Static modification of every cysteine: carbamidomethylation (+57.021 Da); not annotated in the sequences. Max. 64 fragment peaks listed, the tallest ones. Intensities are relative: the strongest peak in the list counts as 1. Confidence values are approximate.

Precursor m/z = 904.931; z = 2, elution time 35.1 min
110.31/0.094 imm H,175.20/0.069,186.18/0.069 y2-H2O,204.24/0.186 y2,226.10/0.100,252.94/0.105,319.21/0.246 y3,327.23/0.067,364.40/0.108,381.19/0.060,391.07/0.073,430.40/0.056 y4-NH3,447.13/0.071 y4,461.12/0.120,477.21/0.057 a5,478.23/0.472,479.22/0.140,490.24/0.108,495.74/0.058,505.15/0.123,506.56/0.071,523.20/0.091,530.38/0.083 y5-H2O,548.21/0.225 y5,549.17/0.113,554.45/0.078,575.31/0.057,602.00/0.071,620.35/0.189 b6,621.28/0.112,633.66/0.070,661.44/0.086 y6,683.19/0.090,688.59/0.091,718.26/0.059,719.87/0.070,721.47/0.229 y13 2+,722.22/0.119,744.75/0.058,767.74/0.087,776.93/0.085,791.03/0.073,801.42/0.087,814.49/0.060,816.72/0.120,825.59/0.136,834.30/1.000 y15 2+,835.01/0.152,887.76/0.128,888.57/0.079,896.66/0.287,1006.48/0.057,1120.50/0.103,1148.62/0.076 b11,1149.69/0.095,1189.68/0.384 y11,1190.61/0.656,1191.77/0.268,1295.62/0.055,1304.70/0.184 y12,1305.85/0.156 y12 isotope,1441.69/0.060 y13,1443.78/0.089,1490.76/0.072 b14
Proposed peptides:
  AAPQHDPSGTWLTQDGK | 99%
Modifications: none; Molecular formula: C78H117N23O27; Matched intensity: 40%; Bonds covered: 9 of 16; Precursor neutral mass: 1807.847 Da; Residues whose order the peaks leave open: P3-Q4, P7-W11, G16-K17

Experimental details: Derived from Methylorubrum extorquens PA1. Proteins were digested with trypsin. How were the spectra acquired? On Orbitrap Fusion, using HCD. Fragments were measured at unit resolution, so match them within 0.5 m/z.